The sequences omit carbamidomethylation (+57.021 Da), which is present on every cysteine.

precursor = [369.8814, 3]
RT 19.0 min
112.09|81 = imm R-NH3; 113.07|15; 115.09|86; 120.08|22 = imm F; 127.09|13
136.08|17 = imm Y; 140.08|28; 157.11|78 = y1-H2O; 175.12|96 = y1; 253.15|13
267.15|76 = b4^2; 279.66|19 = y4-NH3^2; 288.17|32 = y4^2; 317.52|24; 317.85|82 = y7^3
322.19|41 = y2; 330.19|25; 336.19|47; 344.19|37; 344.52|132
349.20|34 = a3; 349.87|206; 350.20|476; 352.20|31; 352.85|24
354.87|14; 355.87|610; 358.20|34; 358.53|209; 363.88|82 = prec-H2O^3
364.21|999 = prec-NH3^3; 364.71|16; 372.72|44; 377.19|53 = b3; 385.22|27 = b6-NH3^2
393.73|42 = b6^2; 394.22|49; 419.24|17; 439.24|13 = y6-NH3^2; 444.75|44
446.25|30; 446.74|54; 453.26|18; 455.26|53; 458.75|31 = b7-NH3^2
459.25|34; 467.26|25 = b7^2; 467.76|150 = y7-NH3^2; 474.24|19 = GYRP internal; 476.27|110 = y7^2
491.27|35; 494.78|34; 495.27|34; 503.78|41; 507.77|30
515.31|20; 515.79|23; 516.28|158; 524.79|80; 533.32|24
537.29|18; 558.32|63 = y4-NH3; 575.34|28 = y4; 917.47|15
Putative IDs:
* RGYRPRFR, probability 0.99
Elemental formula: C49H78N20O10; Mass error: +1.3 ppm; Species: Homo sapiens

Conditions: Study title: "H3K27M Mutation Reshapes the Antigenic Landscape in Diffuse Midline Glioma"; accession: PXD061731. Species: Homo sapiens. The peptides went into the measurement without being digested by a protease. For these measurements the instrument was Orbitrap Exploris 480 and fragmentation was done by HCD.